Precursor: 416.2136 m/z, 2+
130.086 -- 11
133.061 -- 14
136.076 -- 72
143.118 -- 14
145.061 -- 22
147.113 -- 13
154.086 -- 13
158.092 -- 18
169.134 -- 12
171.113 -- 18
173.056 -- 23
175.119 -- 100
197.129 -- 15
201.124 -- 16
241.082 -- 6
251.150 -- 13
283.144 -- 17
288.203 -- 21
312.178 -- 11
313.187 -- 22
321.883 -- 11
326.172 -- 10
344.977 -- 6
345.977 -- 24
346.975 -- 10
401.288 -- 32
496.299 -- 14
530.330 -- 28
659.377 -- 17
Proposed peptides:
#1 GDEELLR - 99%
PTMs: none
Molecular formula: C34H58N10O14
Theoretical neutral mass: 830.4134 Da
Share of listed intensity explained: 43%
Backbone bonds with an ion: 5 of 6
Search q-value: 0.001
Stretches of unproven order: G1-D2
Annotated peaks: y1 175.119, y3 401.288, y4 530.330, b2 173.056, a2 145.061, y2 288.203, y1-NH3 158.092, y5 659.377

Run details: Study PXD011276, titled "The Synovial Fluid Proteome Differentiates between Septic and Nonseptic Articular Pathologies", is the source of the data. Biological source: Equus caballus. Sample details: material: synovial fluid; health: osteochondrosis; extract: ProteoMiner low-abundance protein enrichment, on-bead tryptic digest. Digestion of the proteins employed trypsin. MS used: Q Exactive.